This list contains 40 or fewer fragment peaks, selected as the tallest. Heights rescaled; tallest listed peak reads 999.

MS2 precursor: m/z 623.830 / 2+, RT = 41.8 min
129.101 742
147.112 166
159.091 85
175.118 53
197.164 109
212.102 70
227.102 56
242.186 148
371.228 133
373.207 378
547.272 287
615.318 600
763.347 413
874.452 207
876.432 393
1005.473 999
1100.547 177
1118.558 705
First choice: KLEITDSSPEK
Confidence: 99%
Bonds covered: 7 of 10
Observed mass: 1245.645 Da
Annotated peaks: 129.101 y_1-H2O; 147.112 y_1; 227.102 int(PE); 242.186 b_2; 371.228 b_3; 373.207 y_3; 547.272 y_5; 615.318 prec-NH3++; 763.347 y_7; 874.452 b_8; 876.432 y_8; 1005.473 y_9; 1100.547 b_10; 1118.558 y_10

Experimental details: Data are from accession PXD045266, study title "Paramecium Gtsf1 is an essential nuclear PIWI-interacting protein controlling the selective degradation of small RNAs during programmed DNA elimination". The sample material stems from Paramecium triaurelia. Sample details: strain: 51; material: whole cells; time: about 1.5 h before onset of autogamy; extract: anti-FLAG immunoprecipitation. Digest: trypsin. Instrument | LTQ Orbitrap Elite.